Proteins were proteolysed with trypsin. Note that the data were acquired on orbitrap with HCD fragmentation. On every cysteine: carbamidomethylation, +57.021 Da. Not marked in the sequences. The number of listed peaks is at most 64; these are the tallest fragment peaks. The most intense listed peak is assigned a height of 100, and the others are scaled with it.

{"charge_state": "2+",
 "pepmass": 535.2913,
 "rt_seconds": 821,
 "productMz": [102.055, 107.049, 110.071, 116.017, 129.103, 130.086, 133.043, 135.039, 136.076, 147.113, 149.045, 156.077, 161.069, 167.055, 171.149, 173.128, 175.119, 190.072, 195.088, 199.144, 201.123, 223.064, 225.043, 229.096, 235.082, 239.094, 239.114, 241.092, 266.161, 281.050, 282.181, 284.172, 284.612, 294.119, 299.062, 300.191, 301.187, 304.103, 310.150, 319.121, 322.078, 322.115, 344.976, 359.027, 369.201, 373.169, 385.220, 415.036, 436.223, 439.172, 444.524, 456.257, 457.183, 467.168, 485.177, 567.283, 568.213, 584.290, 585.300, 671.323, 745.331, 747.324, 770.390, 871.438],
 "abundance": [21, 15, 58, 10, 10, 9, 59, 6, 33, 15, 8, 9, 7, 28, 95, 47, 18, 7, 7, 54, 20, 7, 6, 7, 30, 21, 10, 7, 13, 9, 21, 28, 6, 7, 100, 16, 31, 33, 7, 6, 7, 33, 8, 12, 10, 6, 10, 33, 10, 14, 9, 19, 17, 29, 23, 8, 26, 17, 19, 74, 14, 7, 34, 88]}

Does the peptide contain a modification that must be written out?
Negative.

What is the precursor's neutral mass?
1068.568 Da, calculated as (m/z − 1.00728) × 2.

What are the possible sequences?
* VVTVSSQGHR, 99%

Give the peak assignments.
a2 171.149
y8 871.438
y6 671.323
immonium H 110.071
b2 199.144
y7 770.390
b3-H2O 282.181
y1 175.119
y5 584.290
b3 300.191
y3 369.201
y8^2 436.223

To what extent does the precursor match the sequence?
The theoretical m/z is 535.2911, which gives an error of +0.4 ppm.

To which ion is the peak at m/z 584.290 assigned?
That's y5 at m/z 584.290, in other words the last 5 residues (SQGHR), charge 1+.

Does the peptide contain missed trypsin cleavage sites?
The peptide contains none.